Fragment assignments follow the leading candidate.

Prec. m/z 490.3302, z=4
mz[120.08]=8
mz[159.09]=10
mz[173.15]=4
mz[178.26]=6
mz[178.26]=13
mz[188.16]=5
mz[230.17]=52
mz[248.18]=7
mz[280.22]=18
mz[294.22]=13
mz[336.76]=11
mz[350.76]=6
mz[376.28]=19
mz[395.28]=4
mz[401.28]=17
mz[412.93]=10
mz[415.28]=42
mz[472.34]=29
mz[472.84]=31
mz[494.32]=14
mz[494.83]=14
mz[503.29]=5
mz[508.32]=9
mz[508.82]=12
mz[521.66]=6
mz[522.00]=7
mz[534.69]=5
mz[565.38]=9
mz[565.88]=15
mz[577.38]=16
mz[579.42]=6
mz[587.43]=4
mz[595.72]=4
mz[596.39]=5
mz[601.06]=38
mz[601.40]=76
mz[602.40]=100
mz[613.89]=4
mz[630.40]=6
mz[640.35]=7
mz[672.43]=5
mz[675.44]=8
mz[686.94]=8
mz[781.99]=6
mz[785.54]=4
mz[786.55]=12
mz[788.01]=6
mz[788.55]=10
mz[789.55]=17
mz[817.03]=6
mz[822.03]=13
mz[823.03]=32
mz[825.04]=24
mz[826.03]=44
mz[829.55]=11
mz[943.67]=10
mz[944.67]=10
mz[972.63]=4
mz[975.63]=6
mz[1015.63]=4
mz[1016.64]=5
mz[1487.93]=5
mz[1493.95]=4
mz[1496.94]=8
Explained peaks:
tag ion	230.17
b3^2+	415.28
y4^2+ iso1	472.84
y4^2+	472.34
y1	376.28
b1^2+	294.22
b3	829.55
y4 iso1	944.67
W immonium	159.09
y4	943.67
b4^2+	508.32
y5^2+	565.38
b2^2+	350.76
b4 iso1	1016.64
b1	587.43
b4	1015.63
Top hit: [TMT6plex]-K[TMT6plex]LEWPLK[TMT6plex]K[TMT6plex] - 99%
Chemical formula: C83[13C]16H164N16[15N]4O19; Monoisotopic mass: 1957.2900 Da; Matched intensity: 29%; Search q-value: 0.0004; Source protein: Glyoxalase domain-containing protein 4 (Glod4, G3HTG9); Residues: 102-109; Taxon: Cricetulus griseus; Precursor neutral mass: 1957.292 Da; Order taken from the database: P5-K7

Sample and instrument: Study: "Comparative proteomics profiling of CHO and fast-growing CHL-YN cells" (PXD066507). The sample was obtained from Cricetulus griseus. Sample details: tmt channels: CHO-K1-IgG cells, CHL-YN-IgG cells, lung tissue (triplicates); fraction: 23. Enzyme: trypsin. Spectra were acquired by HCD fragmentation; the instrument was Orbitrap Fusion Lumos.